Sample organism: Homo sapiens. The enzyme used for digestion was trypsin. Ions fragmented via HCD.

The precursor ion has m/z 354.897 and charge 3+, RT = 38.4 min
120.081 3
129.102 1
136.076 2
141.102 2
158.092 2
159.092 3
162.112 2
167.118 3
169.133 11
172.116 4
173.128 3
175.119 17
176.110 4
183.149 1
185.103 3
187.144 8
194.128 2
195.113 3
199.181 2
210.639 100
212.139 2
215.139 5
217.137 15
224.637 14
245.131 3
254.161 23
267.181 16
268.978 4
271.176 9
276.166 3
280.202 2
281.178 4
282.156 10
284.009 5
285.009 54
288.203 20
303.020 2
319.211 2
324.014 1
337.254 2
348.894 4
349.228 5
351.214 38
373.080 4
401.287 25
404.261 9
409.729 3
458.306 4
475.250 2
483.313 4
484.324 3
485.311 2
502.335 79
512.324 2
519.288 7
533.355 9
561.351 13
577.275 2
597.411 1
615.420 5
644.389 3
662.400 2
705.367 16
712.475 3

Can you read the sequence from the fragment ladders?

Converting the precursor at m/z 354.897 (3+) to neutral mass gives 1061.669 Da.

y ions, from the C-terminus, starting at water plus a proton (19.018):
y1 175.119: +156.101 = R
y2 288.203: +113.084 = L/I
y3 401.287: +113.084 = L/I
y4 502.335: +101.048 = T
y5 615.420: +113.085 = L/I
y6 712.475: +97.055 = P
Whole peptide (MH+) minus the last y ion: 350.20 = residues left unassigned

The b series is read from the N-terminus and starts from a proton (1.007):
b2 254.161: +253.154 = possibly P + R (order not shown)
b3 351.214: +97.053 = P
b5 561.351: +210.137 = possibly L/I + P (order not shown)
b6 662.400: +101.049 = T
Interval from the last b ion to the full peptide (MH+ less H2O): 382.27 = residues left unassigned

From these steps alone: [gap 253.154]PPLTLLR. Read L as L or I.

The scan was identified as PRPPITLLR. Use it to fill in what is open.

253.154 = PR (calculated 253.154)
Peptide mass: 1061.671 Da (calculated).

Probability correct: 99%
Peak annotations: 158.092 -> y1-NH3, 167.118 -> int. PP-CO, 175.119 -> y1, 176.110 -> b3^2+, 187.144 -> int. IT-CO, 195.113 -> int. PP, 215.139 -> int. IT, 224.637 -> b4^2+, 254.161 -> b2, 271.176 -> y2-NH3, 281.178 -> b5^2+, 288.203 -> y2, 348.894 -> precursor-H2O^3+, 351.214 -> b3, 401.287 -> y3, 483.313 -> y8^2+, 484.324 -> y4-H2O, 485.311 -> y4-NH3, 502.335 -> y4, 533.355 -> a5, 561.351 -> b5, 597.411 -> y5-H2O, 615.420 -> y5, 644.389 -> b6-H2O, 662.400 -> b6, 712.475 -> y6